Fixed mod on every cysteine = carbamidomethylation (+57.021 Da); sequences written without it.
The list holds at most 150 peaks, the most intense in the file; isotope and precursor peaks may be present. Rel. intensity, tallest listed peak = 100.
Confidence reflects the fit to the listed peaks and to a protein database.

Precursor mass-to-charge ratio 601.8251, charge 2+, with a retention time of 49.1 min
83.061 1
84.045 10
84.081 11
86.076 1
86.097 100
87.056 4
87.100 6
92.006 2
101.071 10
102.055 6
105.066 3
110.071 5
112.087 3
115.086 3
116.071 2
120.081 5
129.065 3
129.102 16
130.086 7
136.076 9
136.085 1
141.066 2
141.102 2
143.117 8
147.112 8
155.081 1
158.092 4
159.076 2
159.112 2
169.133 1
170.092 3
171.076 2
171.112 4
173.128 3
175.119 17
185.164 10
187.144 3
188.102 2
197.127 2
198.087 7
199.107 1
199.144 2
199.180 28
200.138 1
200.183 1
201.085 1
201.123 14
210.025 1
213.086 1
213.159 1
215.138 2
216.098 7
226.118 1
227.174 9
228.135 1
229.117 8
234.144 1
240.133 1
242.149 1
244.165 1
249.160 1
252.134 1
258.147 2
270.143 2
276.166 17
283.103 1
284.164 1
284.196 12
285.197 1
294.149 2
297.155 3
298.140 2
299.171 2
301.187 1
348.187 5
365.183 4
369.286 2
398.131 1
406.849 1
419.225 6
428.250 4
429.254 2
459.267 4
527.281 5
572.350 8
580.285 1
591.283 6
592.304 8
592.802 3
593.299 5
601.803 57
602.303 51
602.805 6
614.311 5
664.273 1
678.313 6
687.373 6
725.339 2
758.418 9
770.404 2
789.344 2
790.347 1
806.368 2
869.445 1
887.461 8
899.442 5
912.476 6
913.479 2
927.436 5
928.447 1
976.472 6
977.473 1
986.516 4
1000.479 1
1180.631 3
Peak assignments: 84.05 imm. E-H2O, 84.08 imm. K-NH3, 86.10 imm. L/I, 87.10 imm. L/I M+1, 101.07 imm. Q, 102.06 imm. E, 129.10 y1-H2O, 130.09 y1-NH3, 147.11 y1, 199.18 a2, 200.18 a2 M+1, 227.17 b2, 284.20 b3, 285.20 b3 M+1, 294.15 y2, 298.14 int(PEA), 299.17 int(GLQ), 301.19 y3-CH4SO, 365.18 y3, 527.28 y5-CH4SO, 591.28 y5, 614.31 y6-CH4SO, 678.31 y6, 789.34 y7-NH3, 790.35 y7-NH3 M+1, 806.37 y7, 912.48 y9-CH4SO, 913.48 y9-CH4SO M+1, 976.47 y9, 977.47 y9 M+1
Likeliest peptide: LLGLQSPEAM[Oxidation]K (very strong)
Theoretical neutral mass: 1201.6377 Da
Error: -1.7 ppm
From protein: Sugar phosphate transporter domain-containing protein (PANT1444_LOCUS5391, A0A7S0HHM2)
Protein's organism: Phaeocystis antarctica
Neutral mass: 1201.636 Da

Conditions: The sample was obtained from Phaeocystis antarctica. Tryptic digests of culture proteins; trap and C18 reverse-phase nano-LC (140 min gradient) on a Q Exactive Orbitrap, data-dependent top-10 MS2, label-free. For digestion, trypsin was used. Spectra were acquired on Q Exactive.